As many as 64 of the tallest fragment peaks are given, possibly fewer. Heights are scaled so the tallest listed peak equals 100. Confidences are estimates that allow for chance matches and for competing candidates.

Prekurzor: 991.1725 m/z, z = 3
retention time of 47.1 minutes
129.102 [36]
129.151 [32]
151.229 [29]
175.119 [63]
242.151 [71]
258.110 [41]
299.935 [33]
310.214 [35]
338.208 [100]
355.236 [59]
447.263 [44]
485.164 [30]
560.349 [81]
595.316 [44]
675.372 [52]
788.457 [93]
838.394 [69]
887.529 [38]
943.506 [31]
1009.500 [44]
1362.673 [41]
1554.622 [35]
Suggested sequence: [Gln->pyro-Glu]-QLLQENEVQFLDKGDENTVIDLGSKR
Conf.: high, 90%
Modified residues: cyclisation to pyroglutamate on the N-terminus; Calculated monoisotopic mass: 2970.4934 Da; Error: +0.7 ppm; Explained intensity: 76%; Stretches of unproven order: Q1-L3, Q4-E5, N6-E7, V8-T18, G23-K25
Peaks accounted for:
* 338.208 = b3
* 788.457 = y7
* 560.349 = y5
* 242.151 = internal LQ
* 838.394 = b7
* 175.119 = y1
* 355.236 = internal LLQ
* 675.372 = y6
* 595.316 = b5
* 1009.500 = y18-NH3++
* 447.263 = y4
* 258.110 = internal QE
* 887.529 = y8
* 310.214 = a3

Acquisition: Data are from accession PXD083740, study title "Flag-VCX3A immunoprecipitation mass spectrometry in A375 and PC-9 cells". The sample was prepared from Homo sapiens. Experimental condition: material: nuclear extract; genotype: doxycycline-inducible 3xFlag-VCX3A; extract: anti-Flag immunoprecipitate. enzyme=trypsin. Mass spectrometer Q Exactive HF, fragmentation HCD.